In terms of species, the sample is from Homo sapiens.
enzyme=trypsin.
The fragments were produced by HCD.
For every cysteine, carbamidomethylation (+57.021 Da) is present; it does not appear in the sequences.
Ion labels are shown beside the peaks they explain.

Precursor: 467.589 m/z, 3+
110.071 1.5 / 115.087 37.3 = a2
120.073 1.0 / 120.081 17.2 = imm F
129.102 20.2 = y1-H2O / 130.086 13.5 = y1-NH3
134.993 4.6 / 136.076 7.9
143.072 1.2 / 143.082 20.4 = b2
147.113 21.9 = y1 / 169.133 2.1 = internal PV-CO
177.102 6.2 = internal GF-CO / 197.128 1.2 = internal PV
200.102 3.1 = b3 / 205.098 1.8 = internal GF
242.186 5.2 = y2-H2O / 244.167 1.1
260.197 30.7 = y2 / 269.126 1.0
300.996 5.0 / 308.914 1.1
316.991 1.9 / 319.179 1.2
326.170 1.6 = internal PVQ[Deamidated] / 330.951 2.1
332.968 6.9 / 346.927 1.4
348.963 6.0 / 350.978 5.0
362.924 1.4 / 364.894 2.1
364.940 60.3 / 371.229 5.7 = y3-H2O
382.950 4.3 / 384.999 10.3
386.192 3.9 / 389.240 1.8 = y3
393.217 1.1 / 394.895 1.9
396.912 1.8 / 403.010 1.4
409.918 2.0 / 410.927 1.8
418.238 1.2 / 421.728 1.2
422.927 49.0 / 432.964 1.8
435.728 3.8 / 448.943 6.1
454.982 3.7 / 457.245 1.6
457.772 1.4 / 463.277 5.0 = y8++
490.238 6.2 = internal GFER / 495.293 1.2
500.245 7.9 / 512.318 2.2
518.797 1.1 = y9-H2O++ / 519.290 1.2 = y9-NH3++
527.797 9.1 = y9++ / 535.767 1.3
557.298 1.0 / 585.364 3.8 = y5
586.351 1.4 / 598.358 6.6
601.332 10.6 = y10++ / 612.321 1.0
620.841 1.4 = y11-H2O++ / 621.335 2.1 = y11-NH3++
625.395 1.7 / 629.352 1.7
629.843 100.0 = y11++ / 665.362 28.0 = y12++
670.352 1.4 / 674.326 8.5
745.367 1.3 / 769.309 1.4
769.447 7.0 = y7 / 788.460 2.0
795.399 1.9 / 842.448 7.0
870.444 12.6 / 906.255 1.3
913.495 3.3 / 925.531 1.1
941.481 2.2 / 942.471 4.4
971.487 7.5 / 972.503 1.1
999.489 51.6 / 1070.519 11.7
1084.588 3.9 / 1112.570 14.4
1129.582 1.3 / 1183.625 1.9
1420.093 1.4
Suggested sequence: AAGFERPSPVQ[Deamidated]LK
Match probability: 0.99
Molecular formula: C63H101N17O19 | Calculated mass: 1399.7460 Da | Matched intensity: 49% | Organism: Homo sapiens | Precursor neutral mass: 1399.745 Da | Order taken from the database: P7-S8, P9-V10